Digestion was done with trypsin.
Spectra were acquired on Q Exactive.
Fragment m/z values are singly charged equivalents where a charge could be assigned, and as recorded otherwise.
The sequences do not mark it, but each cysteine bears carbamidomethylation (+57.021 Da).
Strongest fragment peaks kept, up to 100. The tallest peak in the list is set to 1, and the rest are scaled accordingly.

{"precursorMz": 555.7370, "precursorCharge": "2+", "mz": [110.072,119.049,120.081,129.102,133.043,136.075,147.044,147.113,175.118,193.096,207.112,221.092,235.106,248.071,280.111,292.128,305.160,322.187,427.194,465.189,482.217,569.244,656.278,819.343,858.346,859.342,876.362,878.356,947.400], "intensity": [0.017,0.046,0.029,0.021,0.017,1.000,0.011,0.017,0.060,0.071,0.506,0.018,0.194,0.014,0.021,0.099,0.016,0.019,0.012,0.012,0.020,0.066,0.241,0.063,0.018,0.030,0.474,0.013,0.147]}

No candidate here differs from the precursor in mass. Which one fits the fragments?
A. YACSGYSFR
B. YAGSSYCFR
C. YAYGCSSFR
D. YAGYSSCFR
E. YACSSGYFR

Best fit: D
How many b and y ions does each candidate match? 5 for A, 8 for B, 6 for C, 10 for D and 5 for E.

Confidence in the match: secure
Ions assigned: {"y1": 175.12, "y2": 322.19, "y3": 482.22, "y4": 569.24, "y5": 656.28, "y6": 819.34, "y7": 876.36, "y8": 947.40, "b2": 235.11, "b3": 292.13, "y2-NH3": 305.16, "y3-NH3": 465.19, "y7-H2O": 858.35, "y7-NH3": 859.34, "a2": 207.11, "int. GY-CO": 193.10, "int. GY": 221.09, "int. SC": 248.07, "imm F": 120.08, "imm C(cam)": 133.04, "imm Y": 136.08}